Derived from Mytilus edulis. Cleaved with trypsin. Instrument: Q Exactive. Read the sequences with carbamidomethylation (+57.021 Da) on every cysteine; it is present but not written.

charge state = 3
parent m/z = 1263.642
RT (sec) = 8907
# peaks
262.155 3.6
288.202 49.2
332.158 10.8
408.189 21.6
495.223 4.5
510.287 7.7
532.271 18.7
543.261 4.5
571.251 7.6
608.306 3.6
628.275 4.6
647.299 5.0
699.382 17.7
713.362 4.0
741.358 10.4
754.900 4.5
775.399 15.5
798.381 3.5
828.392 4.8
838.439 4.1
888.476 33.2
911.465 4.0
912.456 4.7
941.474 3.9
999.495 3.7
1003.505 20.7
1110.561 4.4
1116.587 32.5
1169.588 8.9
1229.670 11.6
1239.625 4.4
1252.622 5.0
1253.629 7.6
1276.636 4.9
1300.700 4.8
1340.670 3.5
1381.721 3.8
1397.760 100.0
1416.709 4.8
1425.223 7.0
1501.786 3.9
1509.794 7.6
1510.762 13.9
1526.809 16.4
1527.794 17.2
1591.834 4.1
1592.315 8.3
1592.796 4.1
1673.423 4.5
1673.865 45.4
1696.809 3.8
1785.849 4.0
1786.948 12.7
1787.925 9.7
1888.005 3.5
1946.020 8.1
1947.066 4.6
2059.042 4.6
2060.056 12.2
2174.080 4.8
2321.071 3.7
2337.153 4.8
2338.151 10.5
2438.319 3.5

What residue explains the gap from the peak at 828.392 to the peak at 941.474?
The interval measures 113.082 and matches leucine or isoleucine (L/I), residue mass 113.084.

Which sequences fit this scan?
ISPFYYGLGIQNVYDNGTIFEPAILDIKDEDLR
Est. probability: 0.99

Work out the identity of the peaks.
- 288.202: y2
- 532.271: y4
- 647.299: y5
- 775.399: y6
- 888.476: y7
- 1003.505: y8
- 1116.587: y9
- 1229.670: y10
- 1300.700: y11
- 1397.760: y12
- 699.382: y12++
- 1526.809: y13
- 1673.865: y14
- 1786.948: y15
- 1888.005: y16
- 2059.042: y18
- 2174.080: y19
- 2337.153: y20
- 608.306: b5
- 828.392: b7
- 941.474: b8
- 1239.625: b11
- 754.900: y13-H2O++
- 332.158: int. SPF
- 408.189: int. PFY
- 495.223: int. SPFY
- 510.287: int. PAILD
- 571.251: int. PFYY
- 628.275: int. PFYYG
- 741.358: int. PFYYGL
- 2338.151: y20 isotope

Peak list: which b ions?
b5, b7, b8 and b11.

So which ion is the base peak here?
m/z 1397.760 corresponds to y12, i.e. the last 12 residues (PAILDIKDEDLR), charge 1+.

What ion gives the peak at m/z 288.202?
The peak at m/z 288.202 belongs to y2, i.e. the last 2 residues (LR), charge 1+.

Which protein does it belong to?
60S acidic ribosomal protein P0 (MEDL_26391, A0A8S3RZZ6), residues 180 to 212; number of other genes with the same peptide: 1.